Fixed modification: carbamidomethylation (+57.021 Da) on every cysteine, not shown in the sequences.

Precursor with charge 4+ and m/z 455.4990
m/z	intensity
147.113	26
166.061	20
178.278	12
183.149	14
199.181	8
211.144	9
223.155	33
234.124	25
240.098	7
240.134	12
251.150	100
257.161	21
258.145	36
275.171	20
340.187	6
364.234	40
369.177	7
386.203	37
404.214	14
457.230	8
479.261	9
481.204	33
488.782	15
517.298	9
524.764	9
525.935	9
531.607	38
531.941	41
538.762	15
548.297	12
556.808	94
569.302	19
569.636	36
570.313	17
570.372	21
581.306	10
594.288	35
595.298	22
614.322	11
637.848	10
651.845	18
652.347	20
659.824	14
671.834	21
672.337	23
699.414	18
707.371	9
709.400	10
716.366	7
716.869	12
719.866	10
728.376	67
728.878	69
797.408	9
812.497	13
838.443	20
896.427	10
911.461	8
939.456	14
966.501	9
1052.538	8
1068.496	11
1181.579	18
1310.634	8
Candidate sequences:
  ILHIDDIRYYIEQK, probability 0.99
Modifications: none | Monoisotopic mass: 1817.9676 Da | Measured neutral mass: 1817.967 Da | Residues the ladder does not order: I7-R8
Fragment matches:
147.11	y1
275.17	y2
404.21	y3
517.30	y4
556.81	y8^2
614.32	y9^2
671.83	y10^2
728.38	y11^2
531.61	y12^3
569.30	y13^3
364.23	b3
707.37	b6
488.78	b8^2
570.31	b9^2
651.85	b10^2
257.16	y2-18
258.15	y2-17
386.20	y3-18
548.30	y8-17^2
719.87	y11-17^2
199.18	a2
457.23	int IDDI
479.26	int LHID
481.20	int HIDD
531.94	y12^3 isotope
569.64	y13^3 isotope
652.35	b10^2 isotope
672.34	y10^2 isotope
728.88	y11^2 isotope

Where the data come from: The study's record names Homo sapiens and Mus musculus. Recorded for this sample: genotype: JMJD5 wild type. The protease here was trypsin. Mass spectrometer Orbitrap Fusion Lumos, fragmentation HCD.